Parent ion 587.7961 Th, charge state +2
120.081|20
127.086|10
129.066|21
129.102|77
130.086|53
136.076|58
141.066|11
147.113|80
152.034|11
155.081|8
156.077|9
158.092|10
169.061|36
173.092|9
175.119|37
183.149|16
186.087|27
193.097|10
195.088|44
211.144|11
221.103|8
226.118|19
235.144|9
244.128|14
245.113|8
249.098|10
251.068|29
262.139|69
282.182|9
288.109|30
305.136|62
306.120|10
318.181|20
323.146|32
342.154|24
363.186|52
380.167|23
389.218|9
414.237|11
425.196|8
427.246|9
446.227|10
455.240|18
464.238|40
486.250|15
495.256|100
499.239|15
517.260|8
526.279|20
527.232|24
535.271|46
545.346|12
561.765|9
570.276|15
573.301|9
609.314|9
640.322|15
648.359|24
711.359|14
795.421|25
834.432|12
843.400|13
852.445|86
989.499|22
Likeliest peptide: GQHGFIATTDK (confident, 99%)
Modified residues: none | Chemical formula: C51H79N15O17 | Precursor error: -0.2 ppm | Share of listed intensity explained: 73% | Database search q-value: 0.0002 | Source protein: Fascin (PTSG_05707, F2UAZ6) | Taxon: Salpingoeca rosetta | Neutral mass: 1173.578 Da | Residues whose order the peaks leave open: G1-Q2
Marked peaks: [(120.08, "immonium F"), (129.10, "y1-H2O"), (130.09, "y1-NH3"), (147.11, "y1"), (155.08, "int(AT-H2O)"), (158.09, "a2"), (169.06, "b2-NH3"), (173.09, "int(AT)"), (186.09, "b2"), (195.09, "int(HG)"), (244.13, "y2-H2O"), (245.11, "y2-NH3"), (262.14, "y2"), (305.14, "b3-H2O"), (306.12, "b3-NH3"), (318.18, "int(GFI)"), (323.15, "b3"), (342.15, "int(HGF)"), (363.19, "y3"), (380.17, "b4"), (389.22, "int(GFIA)"), (446.23, "y4-H2O"), (455.24, "int(HGFI)"), (464.24, "y4"), (486.25, "y9-H2O++"), (495.26, "y9++"), (499.24, "a5"), (517.26, "y5-H2O"), (527.23, "b5"), (535.27, "y5"), (640.32, "b6"), (648.36, "y6"), (711.36, "b7"), (795.42, "y7"), (834.43, "y8-H2O"), (852.45, "y8"), (989.50, "y9")]

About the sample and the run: Enzyme: trypsin.